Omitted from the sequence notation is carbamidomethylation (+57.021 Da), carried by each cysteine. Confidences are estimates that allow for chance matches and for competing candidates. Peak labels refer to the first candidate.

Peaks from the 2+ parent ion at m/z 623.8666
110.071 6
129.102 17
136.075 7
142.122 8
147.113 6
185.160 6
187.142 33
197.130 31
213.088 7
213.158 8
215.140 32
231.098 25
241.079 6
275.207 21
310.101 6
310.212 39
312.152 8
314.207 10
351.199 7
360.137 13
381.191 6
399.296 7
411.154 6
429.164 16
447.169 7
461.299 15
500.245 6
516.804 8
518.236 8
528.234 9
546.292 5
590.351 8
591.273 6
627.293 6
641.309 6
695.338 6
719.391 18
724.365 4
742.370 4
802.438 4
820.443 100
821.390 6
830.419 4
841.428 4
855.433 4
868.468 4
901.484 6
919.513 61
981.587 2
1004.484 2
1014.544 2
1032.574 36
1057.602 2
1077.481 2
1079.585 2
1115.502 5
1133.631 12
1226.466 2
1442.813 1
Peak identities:
147.113 y1 +K
275.207 y2 +K
461.299 y4 +SV
590.351 y5 +E
719.391 y6 +E
820.443 y7 +T
919.513 y8 +V
1032.574 y9 +L
516.804 y9 2+
1133.631 y10 +T
215.140 b2 +LT
129.102 y1-H2O
351.199 y6-H2O 2+
802.438 y7-H2O
901.484 y8-H2O
197.130 b2-H2O
310.212 b3-H2O
855.433 b8-H2O
187.142 a2
213.088 internal TE-H2O
213.158 internal LV
231.098 internal TE
314.207 internal TLV
360.137 internal TEE
447.169 internal TEES
Possible peptides:
  LTLVTEESVKK, firm, 99%
Monoisotopic mass: 1245.7180 Da
Backbone bonds with an ion: 9 of 10
From protein: Ectonucleotide pyrophosphatase/phosphodiesterase family member 3 (ENPP3, G1T7E8)
Protein positions: 72-82
Precursor neutral mass: 1245.719 Da

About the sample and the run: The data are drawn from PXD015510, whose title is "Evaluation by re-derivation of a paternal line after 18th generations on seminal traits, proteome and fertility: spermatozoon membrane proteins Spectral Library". This sample is of Oryctolagus cuniculus cuniculus origin. Enzymatic digestion was performed using trypsin. MS instrument: TripleTOF 5600.